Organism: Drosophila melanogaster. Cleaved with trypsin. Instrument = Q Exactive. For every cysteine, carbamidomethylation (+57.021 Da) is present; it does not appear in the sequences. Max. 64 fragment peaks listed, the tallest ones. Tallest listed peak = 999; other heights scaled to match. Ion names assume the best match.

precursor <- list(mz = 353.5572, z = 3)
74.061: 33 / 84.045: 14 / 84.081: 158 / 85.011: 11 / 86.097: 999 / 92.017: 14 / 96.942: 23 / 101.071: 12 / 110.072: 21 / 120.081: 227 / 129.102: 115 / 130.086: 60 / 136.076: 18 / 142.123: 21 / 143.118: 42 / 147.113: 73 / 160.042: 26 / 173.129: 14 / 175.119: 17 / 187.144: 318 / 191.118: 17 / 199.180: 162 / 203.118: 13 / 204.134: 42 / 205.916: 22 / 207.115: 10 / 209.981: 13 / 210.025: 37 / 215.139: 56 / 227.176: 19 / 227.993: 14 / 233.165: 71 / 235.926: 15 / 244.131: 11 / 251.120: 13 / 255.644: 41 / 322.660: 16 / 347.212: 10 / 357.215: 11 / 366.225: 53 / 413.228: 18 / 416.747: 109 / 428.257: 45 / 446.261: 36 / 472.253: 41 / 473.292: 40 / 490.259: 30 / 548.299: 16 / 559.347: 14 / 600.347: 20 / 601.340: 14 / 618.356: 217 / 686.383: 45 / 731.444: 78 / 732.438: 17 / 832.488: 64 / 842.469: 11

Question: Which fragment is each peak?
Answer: 74.06 is y1^2, 84.08 is Imm-K-NH3, 86.10 is Imm-L/I, 129.10 is y1-H2O, 130.09 is y1-NH3, 147.11 is y1, 187.14 is internal-IT-CO, 199.18 is a2, 215.14 is internal-IT, 227.18 is b2, 244.13 is y2-H2O, 357.22 is y3-H2O, 366.23 is y6^2, 416.75 is y7^2, 472.25 is internal-SRLD, 473.29 is y8^2, 600.35 is y5-H2O, 601.34 is y5-NH3, 618.36 is y5, 731.44 is y6, 832.49 is y7

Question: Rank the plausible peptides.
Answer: IITISRLDK (very high)

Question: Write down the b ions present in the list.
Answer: b2.

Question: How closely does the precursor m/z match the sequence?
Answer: With a calculated m/z of 353.5571, the error comes to +0.2 ppm.

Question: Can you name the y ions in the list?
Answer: y1, y5, y6, y7 and y8.

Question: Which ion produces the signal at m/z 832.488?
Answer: You are looking at y7 at m/z 832.488, which corresponds to the last 7 residues (TISRLDK), charge 1+.